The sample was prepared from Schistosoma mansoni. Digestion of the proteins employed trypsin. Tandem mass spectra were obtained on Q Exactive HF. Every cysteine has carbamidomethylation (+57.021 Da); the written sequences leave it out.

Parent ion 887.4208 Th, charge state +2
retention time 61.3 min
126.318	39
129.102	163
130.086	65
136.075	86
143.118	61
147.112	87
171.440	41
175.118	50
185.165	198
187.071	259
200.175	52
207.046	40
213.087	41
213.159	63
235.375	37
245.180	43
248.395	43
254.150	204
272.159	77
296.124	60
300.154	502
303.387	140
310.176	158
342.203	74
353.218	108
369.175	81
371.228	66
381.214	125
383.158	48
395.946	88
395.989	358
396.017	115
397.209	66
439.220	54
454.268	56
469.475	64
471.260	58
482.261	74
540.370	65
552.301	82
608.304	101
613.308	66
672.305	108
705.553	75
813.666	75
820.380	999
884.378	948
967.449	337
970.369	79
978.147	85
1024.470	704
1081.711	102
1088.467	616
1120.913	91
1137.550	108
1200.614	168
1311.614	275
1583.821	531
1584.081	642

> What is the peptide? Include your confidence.
EGIVSSLGFPDM[+15.9949]QSYK
Conf.: secure
Alternatives: none close

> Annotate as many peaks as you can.
129.10 y1-H2O | 130.09 y1-NH3 | 136.08 Imm-Y | 147.11 y1 | 187.07 b2 | 272.16 a3 | 300.15 b3 | 310.18 y2 | 381.21 b4-H2O | 397.21 y3 | 608.30 y5-CH4SO | 672.31 y5 | 820.38 y7-CH4SO | 884.38 y7 | 967.45 y8-CH4SO | 1024.47 y9-CH4SO | 1088.47 y9 | 1137.55 y10-CH4SO | 1311.61 y12-CH4SO

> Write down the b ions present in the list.
b2 and b3.